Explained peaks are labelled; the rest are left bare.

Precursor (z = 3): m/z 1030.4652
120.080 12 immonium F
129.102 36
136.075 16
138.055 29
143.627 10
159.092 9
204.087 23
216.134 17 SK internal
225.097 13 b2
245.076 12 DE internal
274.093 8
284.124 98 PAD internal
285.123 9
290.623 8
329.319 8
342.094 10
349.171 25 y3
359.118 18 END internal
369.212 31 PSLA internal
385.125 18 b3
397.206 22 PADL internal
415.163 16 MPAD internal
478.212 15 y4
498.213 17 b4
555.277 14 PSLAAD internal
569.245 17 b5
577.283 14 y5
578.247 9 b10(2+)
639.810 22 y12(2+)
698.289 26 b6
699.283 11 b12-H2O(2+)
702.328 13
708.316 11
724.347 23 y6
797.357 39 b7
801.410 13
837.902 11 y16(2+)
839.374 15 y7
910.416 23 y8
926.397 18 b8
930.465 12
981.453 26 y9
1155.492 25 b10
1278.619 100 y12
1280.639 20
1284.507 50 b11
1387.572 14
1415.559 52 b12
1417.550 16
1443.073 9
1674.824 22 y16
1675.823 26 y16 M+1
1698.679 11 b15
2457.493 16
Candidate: SHC(+57.02)IAEVENDEMPADLPSLAADFVESKD, probability 0.99
Calculated mass: 3088.3641 Da | Precursor error: +3.1 ppm | Explained intensity: 75% | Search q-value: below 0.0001 | Measured neutral mass: 3088.374 Da

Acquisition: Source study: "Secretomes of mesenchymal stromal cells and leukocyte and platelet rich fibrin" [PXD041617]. Source species: Homo sapiens. Recorded for this sample: material: L-PRF conditioned medium; extract: conditioned medium, 3 kDa ultrafiltration. Digestion was done with trypsin. The fragmentation method was HCD, and the measurements were made on LTQ Orbitrap Elite.